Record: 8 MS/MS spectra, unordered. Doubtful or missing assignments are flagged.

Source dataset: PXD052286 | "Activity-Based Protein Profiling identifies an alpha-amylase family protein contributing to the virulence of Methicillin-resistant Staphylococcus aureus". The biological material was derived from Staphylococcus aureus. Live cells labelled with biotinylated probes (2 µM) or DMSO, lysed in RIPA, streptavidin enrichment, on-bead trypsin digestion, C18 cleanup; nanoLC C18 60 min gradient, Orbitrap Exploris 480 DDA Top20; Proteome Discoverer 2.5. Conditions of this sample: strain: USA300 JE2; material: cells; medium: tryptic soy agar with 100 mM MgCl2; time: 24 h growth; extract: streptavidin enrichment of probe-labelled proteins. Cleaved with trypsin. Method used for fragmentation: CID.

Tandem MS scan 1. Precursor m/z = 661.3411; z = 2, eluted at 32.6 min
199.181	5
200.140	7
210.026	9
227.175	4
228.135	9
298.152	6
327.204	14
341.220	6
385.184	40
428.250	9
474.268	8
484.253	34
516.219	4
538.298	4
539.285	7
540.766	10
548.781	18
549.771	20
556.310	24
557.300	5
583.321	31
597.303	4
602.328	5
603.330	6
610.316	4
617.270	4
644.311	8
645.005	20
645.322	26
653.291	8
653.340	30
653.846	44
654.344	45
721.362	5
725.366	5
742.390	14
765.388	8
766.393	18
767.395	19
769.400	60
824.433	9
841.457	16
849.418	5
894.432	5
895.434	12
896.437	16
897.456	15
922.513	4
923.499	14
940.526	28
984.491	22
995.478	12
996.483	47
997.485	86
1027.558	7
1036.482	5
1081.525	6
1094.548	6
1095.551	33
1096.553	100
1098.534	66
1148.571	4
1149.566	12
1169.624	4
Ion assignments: 474.268 = y4+, 602.328 = y5+ +Q, 765.388 = y6+ +Y, 894.432 = y7+ +E, 995.478 = y8+ +T, 1094.548 = y9+ +V, 228.135 = b2+ +NI, 327.204 = b3+ +V, 428.250 = b4+ +T, 557.300 = b5+ +E, 539.285 = b5-H2O+, 200.140 = a2+
Call: NIVTEYQDALR
How sure: good
Modified residues: none | Molecular formula: C57H92N16O20 | Calculated mass: 1320.6674 Da | Intensity explained: 8% | From protein: 6-phosphogluconate dehydrogenase, decarboxylating (gnd, Q931R3)

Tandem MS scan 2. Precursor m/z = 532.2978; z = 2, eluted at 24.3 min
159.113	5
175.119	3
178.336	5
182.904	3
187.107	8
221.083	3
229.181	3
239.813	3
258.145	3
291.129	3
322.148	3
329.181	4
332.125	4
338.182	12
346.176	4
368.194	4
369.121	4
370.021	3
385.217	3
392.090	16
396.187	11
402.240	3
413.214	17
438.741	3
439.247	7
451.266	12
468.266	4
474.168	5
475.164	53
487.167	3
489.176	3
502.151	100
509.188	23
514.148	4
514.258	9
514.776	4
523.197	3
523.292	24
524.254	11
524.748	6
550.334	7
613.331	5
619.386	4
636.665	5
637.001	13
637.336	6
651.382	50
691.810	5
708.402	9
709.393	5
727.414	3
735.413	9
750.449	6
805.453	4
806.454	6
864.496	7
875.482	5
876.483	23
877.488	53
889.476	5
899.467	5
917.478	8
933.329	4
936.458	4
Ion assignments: 175.119 = y1+ +R, 338.182 = y2+ +Y, 451.266 = y3+ +L, 550.334 = y4+ +V, 651.382 = y5+ +T, 750.449 = y6+ +V, 864.496 = y7+ +N, 468.266 = y8++ +A, 413.214 = b5+, 514.258 = b6+ +T, 613.331 = b7+ +V, 889.476 = b9+ +LY, 396.187 = b5-NH3+, 708.402 = b8-H2O+, 709.393 = b8-NH3+, 385.217 = a5+, 523.292 = p-H2O++
Call: AGANVTVLYR
How sure: firm
Modified residues: none | Molecular formula: C47H78N14O14 | Calculated mass: 1062.5822 Da | Intensity explained: 29%

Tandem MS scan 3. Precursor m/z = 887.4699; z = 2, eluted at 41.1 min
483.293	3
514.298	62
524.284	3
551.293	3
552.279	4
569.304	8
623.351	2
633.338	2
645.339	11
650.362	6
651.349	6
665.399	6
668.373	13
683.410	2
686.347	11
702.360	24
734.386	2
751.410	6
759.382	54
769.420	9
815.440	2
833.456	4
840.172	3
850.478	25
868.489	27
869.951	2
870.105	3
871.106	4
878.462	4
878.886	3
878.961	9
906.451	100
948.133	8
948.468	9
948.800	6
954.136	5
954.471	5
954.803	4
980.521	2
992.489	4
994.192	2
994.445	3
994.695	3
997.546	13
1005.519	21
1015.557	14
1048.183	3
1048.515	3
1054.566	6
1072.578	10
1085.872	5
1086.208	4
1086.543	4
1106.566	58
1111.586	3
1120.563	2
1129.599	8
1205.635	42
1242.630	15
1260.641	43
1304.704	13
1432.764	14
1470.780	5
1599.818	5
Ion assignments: 514.298 = y4+, 645.339 = y5+ +M, 702.360 = y6+ +G, 759.382 = y7+ +G, 906.451 = y8+ +F, 1005.519 = y9+ +V, 1106.566 = y10+ +T, 1205.635 = y11+ +V, 1304.704 = y12+ +V, 1432.764 = y13+ +Q, 569.304 = b6+, 668.373 = b7+ +V, 769.420 = b8+ +T, 868.489 = b9+ +V, 1015.557 = b10+ +F, 1072.578 = b11+ +G, 1129.599 = b12+ +G, 1260.641 = b13+ +M, 1470.780 = b15+ +PI, 1599.818 = b16+ +E, 551.293 = b6-H2O+, 552.279 = b6-NH3+, 650.362 = b7-H2O+, 651.349 = b7-NH3+, 751.410 = b8-H2O+, 850.478 = b9-H2O+, 997.546 = b10-H2O+, 1054.566 = b11-H2O+, 1111.586 = b12-H2O+, 1242.630 = b13-H2O+, 878.462 = p-H2O++, 878.961 = p-NH3++
Call: GQGVQVVTVFGGMPIER
How sure: firm
Modified residues: none | Molecular formula: C78H128N22O23S | Calculated mass: 1772.9243 Da | Intensity explained: 84% | From protein: DEAD-box ATP-dependent RNA helicase CshA (cshA, Q99SH6)

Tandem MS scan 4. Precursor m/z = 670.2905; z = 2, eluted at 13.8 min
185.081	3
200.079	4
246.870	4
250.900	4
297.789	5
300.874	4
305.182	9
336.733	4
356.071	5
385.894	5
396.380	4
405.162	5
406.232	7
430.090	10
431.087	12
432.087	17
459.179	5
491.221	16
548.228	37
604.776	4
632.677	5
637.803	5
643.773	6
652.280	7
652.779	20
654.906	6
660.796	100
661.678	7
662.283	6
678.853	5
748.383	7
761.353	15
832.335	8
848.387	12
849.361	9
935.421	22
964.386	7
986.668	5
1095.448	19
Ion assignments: 491.221 = y4+, 761.353 = y7+ +GNV, 848.387 = y8+ +S, 935.421 = y9+ +S, 1095.448 = y10+ +C(cam), 548.228 = y10++, 604.776 = y11++ +I, 405.162 = b3+ +MIC(cam), 849.361 = b8+, 964.386 = b9+ +D, 832.335 = b8-NH3+
Call: MIC(cam)SSGNVDSNR
How sure: firm
Modified residues: carbamidomethylation on C3 | Molecular formula: C50H86N18O21S2 | Calculated mass: 1338.5656 Da | Intensity explained: 35%

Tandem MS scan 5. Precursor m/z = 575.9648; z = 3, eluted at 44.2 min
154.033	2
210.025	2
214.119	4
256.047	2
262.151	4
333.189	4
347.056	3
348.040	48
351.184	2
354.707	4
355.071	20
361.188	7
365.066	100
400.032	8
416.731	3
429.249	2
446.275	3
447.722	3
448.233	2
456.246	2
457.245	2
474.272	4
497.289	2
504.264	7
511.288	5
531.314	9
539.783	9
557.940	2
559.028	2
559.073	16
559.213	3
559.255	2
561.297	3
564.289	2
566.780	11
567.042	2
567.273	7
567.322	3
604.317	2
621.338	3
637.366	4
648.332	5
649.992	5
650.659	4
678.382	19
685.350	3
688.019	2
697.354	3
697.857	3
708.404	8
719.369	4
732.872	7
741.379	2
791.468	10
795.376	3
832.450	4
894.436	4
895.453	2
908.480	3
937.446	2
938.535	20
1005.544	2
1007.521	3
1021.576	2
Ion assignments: 262.151 = y2+ +SR, 333.189 = y3+ +A, 446.275 = y4+ +L, 561.297 = y5+ +D, 648.332 = y6+ +S, 719.369 = y7+ +A, 832.450 = y8+ +I, 416.731 = y8++, 457.245 = y12+++, 894.436 = b7+, 1007.521 = b8+ +I, 429.249 = y4-NH3+, 351.184 = y7-H2O++
Call: NLEFQYVIASDLASR
How sure: good
Modified residues: none | Molecular formula: C77H120N20O25 | Calculated mass: 1724.8733 Da | Intensity explained: 9%

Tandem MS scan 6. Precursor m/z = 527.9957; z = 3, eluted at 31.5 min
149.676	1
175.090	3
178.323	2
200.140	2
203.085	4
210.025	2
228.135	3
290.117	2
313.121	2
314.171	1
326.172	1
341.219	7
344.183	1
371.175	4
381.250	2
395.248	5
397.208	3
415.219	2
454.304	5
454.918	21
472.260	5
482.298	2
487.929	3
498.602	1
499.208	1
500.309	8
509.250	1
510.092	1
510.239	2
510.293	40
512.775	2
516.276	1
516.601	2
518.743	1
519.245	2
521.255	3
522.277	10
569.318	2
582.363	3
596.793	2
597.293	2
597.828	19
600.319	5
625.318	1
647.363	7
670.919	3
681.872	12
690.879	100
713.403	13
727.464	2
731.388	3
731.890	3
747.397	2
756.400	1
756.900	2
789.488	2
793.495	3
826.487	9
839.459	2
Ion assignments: 789.488 = y7+, 395.248 = y7++, 670.919 = y12++, 727.464 = y13++ +I, 793.495 = b8+
Call: GAIIKPNVPVIYAVK
How sure: tentative

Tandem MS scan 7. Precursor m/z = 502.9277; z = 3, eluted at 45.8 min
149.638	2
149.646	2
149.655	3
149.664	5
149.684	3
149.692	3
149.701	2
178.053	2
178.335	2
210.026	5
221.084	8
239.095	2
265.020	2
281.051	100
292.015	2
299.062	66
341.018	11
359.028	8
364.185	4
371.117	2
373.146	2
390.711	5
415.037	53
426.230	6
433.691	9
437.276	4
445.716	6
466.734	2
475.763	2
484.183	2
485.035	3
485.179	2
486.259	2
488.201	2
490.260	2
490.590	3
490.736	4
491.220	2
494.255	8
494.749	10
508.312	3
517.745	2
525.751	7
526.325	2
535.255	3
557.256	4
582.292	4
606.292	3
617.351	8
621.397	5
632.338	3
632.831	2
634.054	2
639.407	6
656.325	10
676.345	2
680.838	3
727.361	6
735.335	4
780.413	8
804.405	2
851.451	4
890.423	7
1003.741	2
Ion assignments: 617.351 = y5+, 780.413 = y6+ +Y, 390.711 = y6++, 851.451 = y7+ +A, 426.230 = y7++, 475.763 = y8++ +V, 557.256 = b5+, 656.325 = b6+ +V, 727.361 = b7+ +A, 890.423 = b8+ +Y, 486.259 = y4-H2O+
Call: DQEALVAYLEEVK
How sure: good
Modified residues: none | Molecular formula: C67H107N15O24 | Calculated mass: 1505.7613 Da | Intensity explained: 14%

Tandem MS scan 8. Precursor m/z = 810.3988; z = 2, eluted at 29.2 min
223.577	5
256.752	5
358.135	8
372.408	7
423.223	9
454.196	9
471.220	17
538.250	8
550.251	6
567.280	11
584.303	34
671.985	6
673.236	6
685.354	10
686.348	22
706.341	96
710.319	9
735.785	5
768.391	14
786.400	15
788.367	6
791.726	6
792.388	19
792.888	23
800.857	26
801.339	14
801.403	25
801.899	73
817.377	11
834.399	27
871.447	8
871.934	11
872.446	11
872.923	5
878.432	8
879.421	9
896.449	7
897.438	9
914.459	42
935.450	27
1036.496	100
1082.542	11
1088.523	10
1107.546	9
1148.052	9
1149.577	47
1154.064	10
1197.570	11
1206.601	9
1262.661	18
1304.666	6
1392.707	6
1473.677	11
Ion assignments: 423.223 = y3+ +FEK, 538.250 = y4+ +D, 706.341 = y6+ +PA, 834.399 = y7+ +Q, 935.450 = y8+ +T, 1036.496 = y9+ +T, 1149.577 = y10+ +I, 1262.661 = y11+ +L, 358.135 = b3+ +NNE, 471.220 = b4+ +L, 584.303 = b5+ +I, 685.354 = b6+ +T, 786.400 = b7+ +T, 914.459 = b8+ +Q, 1082.542 = b10+ +PA, 1197.570 = b11+ +D, 1473.677 = b13+ +FE, 817.377 = y7-NH3+, 454.196 = b4-NH3+, 567.280 = b5-NH3+, 768.391 = b7-H2O+, 896.449 = b8-H2O+, 897.438 = b8-NH3+, 801.403 = p-H2O++
Call: NNELITTQPADFEK
How sure: firm
Modified residues: none | Molecular formula: C70H110N18O26 | Calculated mass: 1618.7839 Da | Intensity explained: 62% | From protein: Lipoteichoic acid synthase (ltaS, Q99VQ4)